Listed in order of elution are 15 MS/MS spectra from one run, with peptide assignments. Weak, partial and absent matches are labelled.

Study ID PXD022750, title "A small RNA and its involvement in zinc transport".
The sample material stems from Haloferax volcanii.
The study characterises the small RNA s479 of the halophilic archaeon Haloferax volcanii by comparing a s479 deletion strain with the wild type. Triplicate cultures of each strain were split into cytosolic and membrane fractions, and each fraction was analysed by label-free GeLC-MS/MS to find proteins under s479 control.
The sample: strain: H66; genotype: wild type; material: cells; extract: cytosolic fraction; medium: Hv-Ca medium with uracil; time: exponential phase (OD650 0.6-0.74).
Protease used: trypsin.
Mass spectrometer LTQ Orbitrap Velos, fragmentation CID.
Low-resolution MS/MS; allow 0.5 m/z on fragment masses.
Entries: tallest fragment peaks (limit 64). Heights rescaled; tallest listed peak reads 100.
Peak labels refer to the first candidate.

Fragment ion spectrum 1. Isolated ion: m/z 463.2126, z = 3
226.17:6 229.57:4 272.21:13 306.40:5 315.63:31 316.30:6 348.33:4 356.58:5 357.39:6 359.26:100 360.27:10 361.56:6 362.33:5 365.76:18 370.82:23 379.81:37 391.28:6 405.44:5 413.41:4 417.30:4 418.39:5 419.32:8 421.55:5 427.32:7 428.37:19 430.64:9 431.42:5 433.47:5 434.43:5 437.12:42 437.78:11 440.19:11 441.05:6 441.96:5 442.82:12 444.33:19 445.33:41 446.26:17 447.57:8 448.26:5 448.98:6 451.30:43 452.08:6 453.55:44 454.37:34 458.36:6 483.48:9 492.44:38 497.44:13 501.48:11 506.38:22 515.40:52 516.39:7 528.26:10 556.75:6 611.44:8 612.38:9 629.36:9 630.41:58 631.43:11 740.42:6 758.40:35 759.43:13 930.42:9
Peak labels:
272.21  y2
359.26  y3
458.36  y4
515.40  y5
630.41  y6
430.64  y8++
556.75  y10++
413.41  b3
528.26  b4
629.36  b5
758.40  b6
379.81  b6++
437.12  b7++
930.42  b8
497.44  y5-H2O
740.42  b6-H2O
370.82  b6-H2O++
428.37  b7-H2O++
506.38  b9-H2O++
315.63  y6++ or b5++
360.27  y3 M+1
516.39  y5 M+1
631.43  y6 M+1
Candidate: FQHDTEN[Deamidated]GVSPR
Estimated probability: 98%
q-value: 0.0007
Order not fixed by the main ion series: F1-Q2, P11-R12

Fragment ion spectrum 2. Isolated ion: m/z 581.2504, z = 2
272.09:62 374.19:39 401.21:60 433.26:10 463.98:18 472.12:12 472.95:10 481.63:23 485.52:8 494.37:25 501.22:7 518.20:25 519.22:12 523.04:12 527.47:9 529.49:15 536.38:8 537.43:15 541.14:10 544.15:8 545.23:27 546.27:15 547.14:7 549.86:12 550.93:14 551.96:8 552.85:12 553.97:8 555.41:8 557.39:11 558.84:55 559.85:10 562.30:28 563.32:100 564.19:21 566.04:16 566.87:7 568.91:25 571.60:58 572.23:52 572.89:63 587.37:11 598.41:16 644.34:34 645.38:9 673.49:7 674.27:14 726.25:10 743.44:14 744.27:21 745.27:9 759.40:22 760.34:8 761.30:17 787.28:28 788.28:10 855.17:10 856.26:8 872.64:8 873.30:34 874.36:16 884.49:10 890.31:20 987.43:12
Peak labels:
401.21  y3
587.37  y4
644.34  y5
759.40  y6
873.30  y7
494.37  y8++
518.20  b5
761.30  b7
890.31  b8
501.22  b5-NH3
744.27  b7-NH3
272.09  y2 or b3-NH3
987.43  y8 or b9
572.23  prec-H2O++
645.38  y5 M+1
745.27  b7-NH3 M+1
760.34  y6 M+1
874.36  y7 M+1
Candidate: SSNNN[Deamidated]GWEPR
Estimated probability: 98%
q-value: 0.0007
Order not fixed by the main ion series: P9-R10

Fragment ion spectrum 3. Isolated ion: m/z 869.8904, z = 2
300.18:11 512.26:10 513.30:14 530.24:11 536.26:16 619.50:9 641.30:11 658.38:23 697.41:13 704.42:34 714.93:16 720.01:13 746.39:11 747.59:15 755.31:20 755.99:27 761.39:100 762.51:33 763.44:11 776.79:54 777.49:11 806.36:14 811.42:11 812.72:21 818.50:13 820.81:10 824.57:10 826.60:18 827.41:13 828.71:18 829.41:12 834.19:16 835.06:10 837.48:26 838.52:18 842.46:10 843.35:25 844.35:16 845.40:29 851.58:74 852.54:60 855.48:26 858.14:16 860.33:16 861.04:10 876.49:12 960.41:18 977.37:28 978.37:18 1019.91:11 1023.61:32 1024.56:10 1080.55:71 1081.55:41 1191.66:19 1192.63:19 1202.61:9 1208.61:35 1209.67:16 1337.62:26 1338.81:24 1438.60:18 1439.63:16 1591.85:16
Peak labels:
536.26  y4
704.42  y6
761.39  y7
876.49  y8
1023.61  y9
1080.55  y10
1208.61  y11
1337.62  y12
1438.60  y13
720.01  y13++
755.31  y14++
300.18  b3
530.24  b5
658.38  b6
977.37  b9
1202.61  b12
1591.85  b15
512.26  b5-H2O
513.30  b5-NH3
641.30  b6-NH3
697.41  b7-H2O
845.40  b8-NH3
960.41  b9-NH3
860.33  prec-H2O++
762.51  y7 M+1
978.37  b9 M+1
1024.56  y9 M+1
1081.55  y10 M+1
1209.67  y11 M+1
1338.81  y12 M+1
1439.63  y13 M+1
Candidate: NNATEQGFDGPAM[Oxidation]EIK selected as M+1
Estimated probability: 99%
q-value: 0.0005
Order not fixed by the main ion series: P11-A12, M13-I15

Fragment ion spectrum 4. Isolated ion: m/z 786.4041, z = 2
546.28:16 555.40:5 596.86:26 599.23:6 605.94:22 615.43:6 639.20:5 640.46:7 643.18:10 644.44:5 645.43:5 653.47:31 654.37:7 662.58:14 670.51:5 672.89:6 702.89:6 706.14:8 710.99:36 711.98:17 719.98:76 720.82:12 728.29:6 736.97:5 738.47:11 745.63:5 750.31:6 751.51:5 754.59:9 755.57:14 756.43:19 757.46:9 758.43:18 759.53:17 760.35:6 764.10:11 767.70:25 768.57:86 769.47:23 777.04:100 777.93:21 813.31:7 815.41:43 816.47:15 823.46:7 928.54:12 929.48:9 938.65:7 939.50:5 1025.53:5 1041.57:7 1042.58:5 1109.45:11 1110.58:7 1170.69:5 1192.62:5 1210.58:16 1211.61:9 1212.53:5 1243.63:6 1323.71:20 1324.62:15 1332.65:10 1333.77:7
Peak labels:
546.28  y6
758.43  y8
815.41  y9
928.54  y10
1041.57  y11
1332.65  y13
756.43  b6
813.31  b7
1025.53  b9
738.47  b6-H2O
615.43  a5
777.04  prec-H2O++
757.46  b6 M+1
816.47  y9 M+1
1042.58  y11 M+1
1333.77  y13 M+1
Candidate: HTYQLLGPDGSVAGR selected as M+1
Estimated probability: 99%
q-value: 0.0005
Order not fixed by the main ion series: H1-T2, Y3-Q4, P8-D9, G10-R15

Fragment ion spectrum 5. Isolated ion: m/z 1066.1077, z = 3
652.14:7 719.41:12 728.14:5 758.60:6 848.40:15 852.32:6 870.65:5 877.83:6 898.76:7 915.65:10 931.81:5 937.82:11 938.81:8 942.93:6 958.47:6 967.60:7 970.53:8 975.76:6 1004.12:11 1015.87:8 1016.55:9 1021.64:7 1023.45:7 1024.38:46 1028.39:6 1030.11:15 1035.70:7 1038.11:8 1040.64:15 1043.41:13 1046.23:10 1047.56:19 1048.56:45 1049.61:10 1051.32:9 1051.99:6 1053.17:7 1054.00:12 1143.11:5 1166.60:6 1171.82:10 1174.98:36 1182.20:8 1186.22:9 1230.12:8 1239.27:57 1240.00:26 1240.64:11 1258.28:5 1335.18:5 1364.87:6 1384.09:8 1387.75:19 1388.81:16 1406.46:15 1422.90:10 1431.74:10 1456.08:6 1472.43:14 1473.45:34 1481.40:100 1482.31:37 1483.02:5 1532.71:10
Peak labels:
719.41  y7
848.40  y8
1481.40  y26++
937.82  b16++
1174.98  b20++
1239.27  b21++
1431.74  b25++
1532.71  b27++
Candidate: SM[Oxidation]PVAFDLHEKEDEDDQ[Deamidated]DTEEPAESTTN
Estimated probability: 40%
Competing matches: SM[Oxidation]PVAFDLHEKEDEDDQDTEEPAESTTN selected as M+1 (25%); something else (35%)
The extra dalton could be deamidation or an isotope peak.

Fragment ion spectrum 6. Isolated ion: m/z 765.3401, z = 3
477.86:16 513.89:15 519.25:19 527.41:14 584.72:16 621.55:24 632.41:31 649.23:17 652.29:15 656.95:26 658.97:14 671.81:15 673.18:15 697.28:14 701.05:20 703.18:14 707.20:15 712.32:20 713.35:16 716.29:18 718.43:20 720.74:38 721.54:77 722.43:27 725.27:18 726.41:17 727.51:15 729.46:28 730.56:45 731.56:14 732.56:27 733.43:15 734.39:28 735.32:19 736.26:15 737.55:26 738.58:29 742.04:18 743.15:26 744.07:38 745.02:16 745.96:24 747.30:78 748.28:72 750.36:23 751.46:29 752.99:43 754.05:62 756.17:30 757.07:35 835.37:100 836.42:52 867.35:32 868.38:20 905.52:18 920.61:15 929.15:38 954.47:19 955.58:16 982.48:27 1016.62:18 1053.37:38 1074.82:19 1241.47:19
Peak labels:
835.37  y7
982.48  y8
1241.47  y11
621.55  y11++
954.47  b8
477.86  b8++
1053.37  b9
527.41  b9++
584.72  b10++
656.95  b12++
730.56  b13++
Candidate: LHPADEQYVN[Deamidated]GSFPDDADFR
Estimated probability: 75%
Competing matches: something else (25%)

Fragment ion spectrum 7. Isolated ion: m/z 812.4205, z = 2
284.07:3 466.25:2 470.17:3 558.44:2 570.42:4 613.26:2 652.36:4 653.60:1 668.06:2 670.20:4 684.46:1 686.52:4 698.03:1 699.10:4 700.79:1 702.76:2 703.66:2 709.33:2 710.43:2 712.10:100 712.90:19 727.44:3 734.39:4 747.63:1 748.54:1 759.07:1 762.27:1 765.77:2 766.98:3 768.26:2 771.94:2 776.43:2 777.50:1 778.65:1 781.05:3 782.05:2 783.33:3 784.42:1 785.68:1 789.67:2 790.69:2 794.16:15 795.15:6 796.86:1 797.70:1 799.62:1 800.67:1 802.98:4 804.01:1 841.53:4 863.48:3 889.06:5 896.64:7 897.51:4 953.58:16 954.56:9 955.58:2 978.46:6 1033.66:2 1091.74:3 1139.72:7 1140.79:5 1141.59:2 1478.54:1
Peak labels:
558.44  y5
686.52  y6
896.64  y8
953.58  y9
1139.72  y10
570.42  y10++
712.10  y13++
727.44  b7
652.36  b6-H2O
709.33  b7-H2O
802.98  prec-H2O++
897.51  y8 M+1
954.56  y9 M+1
1140.79  y10 M+1
Candidate: EAPGEWGPLQQAALR selected as M+1
Estimated probability: 99%
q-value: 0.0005
Order not fixed by the main ion series: E1-A2, P3-E5, P8-L9, Q11-R15

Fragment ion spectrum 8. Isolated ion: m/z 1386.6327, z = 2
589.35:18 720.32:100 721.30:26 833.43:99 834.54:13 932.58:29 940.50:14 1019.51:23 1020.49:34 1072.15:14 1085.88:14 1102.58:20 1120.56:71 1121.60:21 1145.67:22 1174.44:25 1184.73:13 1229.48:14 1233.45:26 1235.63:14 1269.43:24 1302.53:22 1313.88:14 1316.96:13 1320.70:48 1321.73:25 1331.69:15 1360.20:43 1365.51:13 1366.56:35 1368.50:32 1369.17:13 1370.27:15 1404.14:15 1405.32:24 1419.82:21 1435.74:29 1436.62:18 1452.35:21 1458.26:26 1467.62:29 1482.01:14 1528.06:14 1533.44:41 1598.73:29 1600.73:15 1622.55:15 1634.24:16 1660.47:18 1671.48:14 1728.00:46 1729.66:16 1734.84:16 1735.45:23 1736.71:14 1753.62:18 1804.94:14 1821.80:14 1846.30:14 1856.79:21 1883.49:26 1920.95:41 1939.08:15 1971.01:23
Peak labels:
720.32  y7
833.43  y8
932.58  y9
1019.51  y10
1120.56  y11
1320.70  y13
1435.74  y14
1598.73  y15
1728.00  y16
1856.79  y17
1971.01  y18
1102.58  y11-H2O
1734.84  b15-H2O
1821.80  b16-H2O
721.30  y7 M+1
834.54  y8 M+1
1121.60  y11 M+1
1321.73  y13 M+1
1436.62  y14 M+1
Candidate: SLNEVEENEEYDSLTSVISTGEGNR selected as M+1
Estimated probability: 90%
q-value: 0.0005
Order not fixed by the main ion series: S1-E7, S13-L14, S19-R25

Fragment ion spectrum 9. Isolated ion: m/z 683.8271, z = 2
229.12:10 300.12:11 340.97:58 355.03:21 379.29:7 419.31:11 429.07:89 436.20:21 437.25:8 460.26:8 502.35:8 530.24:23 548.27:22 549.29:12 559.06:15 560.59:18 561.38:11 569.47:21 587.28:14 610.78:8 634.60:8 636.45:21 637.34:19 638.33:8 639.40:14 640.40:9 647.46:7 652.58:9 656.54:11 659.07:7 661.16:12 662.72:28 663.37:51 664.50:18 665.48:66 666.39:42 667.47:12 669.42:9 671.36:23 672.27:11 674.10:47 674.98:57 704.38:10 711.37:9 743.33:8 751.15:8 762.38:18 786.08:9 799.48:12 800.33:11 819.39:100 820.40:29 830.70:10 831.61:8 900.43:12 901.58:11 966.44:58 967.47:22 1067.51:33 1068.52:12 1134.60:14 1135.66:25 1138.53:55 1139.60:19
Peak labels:
379.29  y3
436.20  y4
636.45  y6
799.48  y7
900.43  y8
1134.60  y10
300.12  b3-H2O
548.27  b5-H2O
711.37  b6-H2O
674.10  prec-H2O++
Candidate: TESFTYSLGFGR selected as M+2
Estimated probability: 90%
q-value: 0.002
Order not fixed by the main ion series: T1-E2, S3-F4, S7-L8, F10-R12

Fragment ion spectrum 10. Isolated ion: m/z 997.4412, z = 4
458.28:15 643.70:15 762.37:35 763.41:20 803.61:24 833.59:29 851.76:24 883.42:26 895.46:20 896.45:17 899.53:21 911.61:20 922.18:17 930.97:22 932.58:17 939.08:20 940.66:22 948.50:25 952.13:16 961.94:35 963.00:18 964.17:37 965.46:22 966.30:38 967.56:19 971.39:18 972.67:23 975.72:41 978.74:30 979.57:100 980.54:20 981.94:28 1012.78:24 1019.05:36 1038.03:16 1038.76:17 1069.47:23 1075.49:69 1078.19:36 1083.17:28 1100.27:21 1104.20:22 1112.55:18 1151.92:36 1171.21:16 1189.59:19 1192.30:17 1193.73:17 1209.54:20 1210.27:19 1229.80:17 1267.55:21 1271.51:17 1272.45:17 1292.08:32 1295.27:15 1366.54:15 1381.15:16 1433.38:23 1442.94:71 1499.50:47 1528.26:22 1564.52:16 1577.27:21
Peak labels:
762.37  y7
1193.73  y24++
967.56  y29+++
1075.49  y32+++
1267.55  y38+++
1292.08  b26++
1442.94  b29++
1577.27  b32++
458.28  y4-H2O
1271.51  y13-NH3
932.58  y9 or y28-H2O+++
971.39  b10-H2O or y10-H2O
1499.50  y30++ or b30++
Candidate: DADFGGISPEPSAENLGGLAEAM[Oxidation]AEHDADLGVANDGDADR selected as M+1
Estimated probability: 80%
Competing matches: something else (20%)

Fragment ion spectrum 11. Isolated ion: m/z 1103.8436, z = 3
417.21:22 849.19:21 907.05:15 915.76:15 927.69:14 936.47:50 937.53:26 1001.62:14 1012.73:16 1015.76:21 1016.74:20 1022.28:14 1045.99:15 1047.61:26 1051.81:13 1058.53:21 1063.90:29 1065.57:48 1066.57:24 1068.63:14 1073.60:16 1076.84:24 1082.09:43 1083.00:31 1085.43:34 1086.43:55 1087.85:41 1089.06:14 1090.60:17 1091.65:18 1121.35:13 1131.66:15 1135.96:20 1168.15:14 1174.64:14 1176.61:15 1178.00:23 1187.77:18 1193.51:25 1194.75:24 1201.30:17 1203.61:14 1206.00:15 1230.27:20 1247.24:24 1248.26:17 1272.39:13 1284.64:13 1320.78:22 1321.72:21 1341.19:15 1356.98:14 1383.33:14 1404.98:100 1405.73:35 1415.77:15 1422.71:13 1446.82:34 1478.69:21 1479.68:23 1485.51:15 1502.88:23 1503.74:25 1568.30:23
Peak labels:
417.21  y3
936.47  y8
1065.57  y9
1193.51  y10
1478.69  y13
1045.99  y18++
1168.15  y20++
1203.61  y21++
1247.24  y22++
1320.78  y23++
1404.98  y25++
1058.53  b20++
1446.82  b27++
1176.61  y10-NH3
907.05  b17-H2O++
1178.00  b22-H2O++
937.53  y8 M+1
1066.57  y9 M+1
1479.68  y13 M+1
Candidate: VDGNDPAFSADEKEEILGDLQESAM[Oxidation]DVIER selected as M+1
Estimated probability: 98%
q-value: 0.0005
Order not fixed by the main ion series: V1-D5, P6-A7, D11-E12, K13-L17, G18-L20, S23-V27, I28-R30

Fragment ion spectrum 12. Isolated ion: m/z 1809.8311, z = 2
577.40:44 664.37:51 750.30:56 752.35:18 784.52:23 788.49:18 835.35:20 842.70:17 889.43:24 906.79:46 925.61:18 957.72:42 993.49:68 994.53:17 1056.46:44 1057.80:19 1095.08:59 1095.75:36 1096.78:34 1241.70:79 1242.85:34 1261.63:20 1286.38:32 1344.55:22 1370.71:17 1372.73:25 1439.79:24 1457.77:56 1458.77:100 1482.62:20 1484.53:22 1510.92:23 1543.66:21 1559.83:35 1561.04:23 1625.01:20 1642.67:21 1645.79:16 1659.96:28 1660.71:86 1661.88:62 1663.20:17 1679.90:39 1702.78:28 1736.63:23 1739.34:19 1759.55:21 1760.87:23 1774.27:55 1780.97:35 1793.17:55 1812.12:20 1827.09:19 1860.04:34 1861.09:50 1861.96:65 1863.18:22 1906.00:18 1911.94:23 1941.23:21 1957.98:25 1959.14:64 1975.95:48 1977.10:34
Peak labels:
577.40  y5
664.37  y6
1458.77  y14
1559.83  y15
1660.71  y16
1861.09  y18
1975.95  y19
1482.62  y30++
842.70  b9
957.72  b10
1056.46  b11
1959.14  b21
889.43  y9-H2O
1957.98  y19-H2O
1510.92  b17-H2O
1095.75  y11 or y21++
1661.88  y16 M+1
1861.96  y18 M+1
1977.10  y19 M+1
Candidate: IGVIDASDADVGGDGSVDDSLTTSEFTSGVSSSN[Deamidated]SIR
Estimated probability: 15%
Competing matches: IGVIDASDADVGGDGSVDDSLTTSEFTSGVSSSNSIR selected as M+1 (10%); something else (75%)
The extra dalton could be deamidation or an isotope peak.

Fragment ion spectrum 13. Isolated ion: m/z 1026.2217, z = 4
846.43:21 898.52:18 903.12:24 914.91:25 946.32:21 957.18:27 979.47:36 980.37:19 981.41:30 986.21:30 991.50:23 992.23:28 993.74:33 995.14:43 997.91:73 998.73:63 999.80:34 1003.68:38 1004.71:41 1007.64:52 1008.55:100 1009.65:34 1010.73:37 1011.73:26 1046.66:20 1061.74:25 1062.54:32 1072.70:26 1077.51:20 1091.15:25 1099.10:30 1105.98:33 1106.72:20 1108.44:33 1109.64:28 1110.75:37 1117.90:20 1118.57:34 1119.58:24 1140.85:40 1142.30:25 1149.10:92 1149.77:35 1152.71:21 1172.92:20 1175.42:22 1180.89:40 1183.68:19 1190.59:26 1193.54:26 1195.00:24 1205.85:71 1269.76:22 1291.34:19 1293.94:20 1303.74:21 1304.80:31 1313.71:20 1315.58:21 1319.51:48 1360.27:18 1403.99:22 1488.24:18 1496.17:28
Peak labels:
1003.68  y8
1118.57  y9
1303.74  y11
1105.98  y20++
1149.10  y21++
1205.85  y22++
1091.15  b23++
1119.58  y9 M+1
Candidate: ITDSEILTSSGGDVTGSAISSSDAGNLYVNADYNYESAEK selected as M+1
Estimated probability: 40%
Competing matches: ITDSEILTSSGGDVTGSAISSSDAGNLYVNADYN[Deamidated]YESAEK (5%); something else (55%)

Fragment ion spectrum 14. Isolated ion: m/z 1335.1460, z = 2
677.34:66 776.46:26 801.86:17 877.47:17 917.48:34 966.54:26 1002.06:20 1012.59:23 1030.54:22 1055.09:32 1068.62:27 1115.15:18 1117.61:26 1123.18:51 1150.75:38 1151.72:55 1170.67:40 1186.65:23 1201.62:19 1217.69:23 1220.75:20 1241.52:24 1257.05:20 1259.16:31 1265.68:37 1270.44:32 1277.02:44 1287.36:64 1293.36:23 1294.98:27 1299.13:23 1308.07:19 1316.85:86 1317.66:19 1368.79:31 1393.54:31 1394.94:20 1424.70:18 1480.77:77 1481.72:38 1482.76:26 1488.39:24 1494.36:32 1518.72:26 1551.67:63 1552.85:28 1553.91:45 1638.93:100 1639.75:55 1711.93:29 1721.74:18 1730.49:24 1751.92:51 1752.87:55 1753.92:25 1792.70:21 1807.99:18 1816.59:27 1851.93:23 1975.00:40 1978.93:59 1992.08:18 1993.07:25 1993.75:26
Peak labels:
677.34  y5
877.47  y7
1150.75  y10
1265.68  y11
1393.54  y12
1480.77  y13
1551.67  y14
1638.93  y15
1751.92  y16
1978.93  y18
917.48  b9
1030.54  b10
1117.61  b11
1518.72  b15
1992.08  b20
1012.59  b10-H2O
1170.67  b12-H2O
1481.72  y13 M+1
1552.85  y14 M+1
1639.75  y15 M+1
1752.87  y16 M+1
1993.07  b20 M+1
Candidate: GLDVGTM[Oxidation]NILSASQDGSETVFVQQR selected as M+1
Estimated probability: 90%
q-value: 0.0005
Order not fixed by the main ion series: G1-M7, N8-I9, G16-E18, T19-V20, F21-R25

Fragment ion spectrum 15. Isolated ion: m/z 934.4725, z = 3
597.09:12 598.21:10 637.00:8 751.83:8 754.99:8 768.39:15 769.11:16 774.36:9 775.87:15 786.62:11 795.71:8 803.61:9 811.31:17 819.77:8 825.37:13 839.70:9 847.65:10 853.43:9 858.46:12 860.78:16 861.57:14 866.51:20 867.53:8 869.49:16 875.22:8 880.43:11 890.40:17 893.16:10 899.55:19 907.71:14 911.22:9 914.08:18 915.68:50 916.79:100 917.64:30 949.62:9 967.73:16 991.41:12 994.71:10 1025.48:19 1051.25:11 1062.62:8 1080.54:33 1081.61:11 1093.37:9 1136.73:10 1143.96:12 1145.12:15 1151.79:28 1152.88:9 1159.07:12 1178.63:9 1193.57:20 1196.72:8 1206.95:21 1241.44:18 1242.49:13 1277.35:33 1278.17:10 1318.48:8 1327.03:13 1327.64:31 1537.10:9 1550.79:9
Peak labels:
866.51  y8
1080.54  y10
1151.79  y11
811.31  y15++
1178.63  b10
768.39  b13++
825.37  b14++
967.73  b17++
1241.44  b22++
1327.64  b24++
1062.62  y10-H2O or b9-NH3
867.53  y8 M+1
1081.61  y10 M+1
1152.88  y11 M+1
Candidate: RFADIDVFDVELDIADVDDFVAATK selected as M+2
Estimated probability: 55%
Competing matches: something else (45%)